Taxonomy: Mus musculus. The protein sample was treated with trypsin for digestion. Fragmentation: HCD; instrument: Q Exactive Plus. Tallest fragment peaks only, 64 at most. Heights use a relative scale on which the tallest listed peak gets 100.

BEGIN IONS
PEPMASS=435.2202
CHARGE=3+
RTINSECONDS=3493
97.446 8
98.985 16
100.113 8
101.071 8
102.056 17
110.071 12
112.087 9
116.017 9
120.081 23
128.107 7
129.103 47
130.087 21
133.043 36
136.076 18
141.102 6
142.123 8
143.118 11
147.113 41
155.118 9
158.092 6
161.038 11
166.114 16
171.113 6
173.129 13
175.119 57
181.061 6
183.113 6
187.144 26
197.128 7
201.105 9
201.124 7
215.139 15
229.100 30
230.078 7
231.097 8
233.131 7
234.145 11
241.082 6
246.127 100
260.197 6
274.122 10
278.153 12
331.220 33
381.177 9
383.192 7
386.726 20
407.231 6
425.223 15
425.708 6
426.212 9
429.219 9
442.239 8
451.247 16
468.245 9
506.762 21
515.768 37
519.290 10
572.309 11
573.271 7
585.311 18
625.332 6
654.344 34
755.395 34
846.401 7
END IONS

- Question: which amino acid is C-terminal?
  Residue: arginine (R).

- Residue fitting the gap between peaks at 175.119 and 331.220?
  With a residue mass of 156.101, arginine (R) matches the gap of 156.101.

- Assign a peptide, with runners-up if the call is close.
  C[+57.0215]LEEGLGVDRR, almost certain

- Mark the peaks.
  102.06 is imm E, 112.09 is imm R-NH3, 133.04 is a1, 158.09 is y1-NH3, 166.11 is y2^2+, 175.12 is y1, 246.13 is a2, 274.12 is b2, 331.22 is y2, 386.73 is y7^2+, 429.22 is precursor-H2O^3+, 442.24 is y8-H2O^2+, 451.25 is y8^2+, 506.76 is y9-H2O^2+, 515.77 is y9^2+, 572.31 is y10^2+, 585.31 is y5-NH3

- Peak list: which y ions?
  y1, y2, y7, y8, y9 and y10.

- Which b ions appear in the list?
  b2.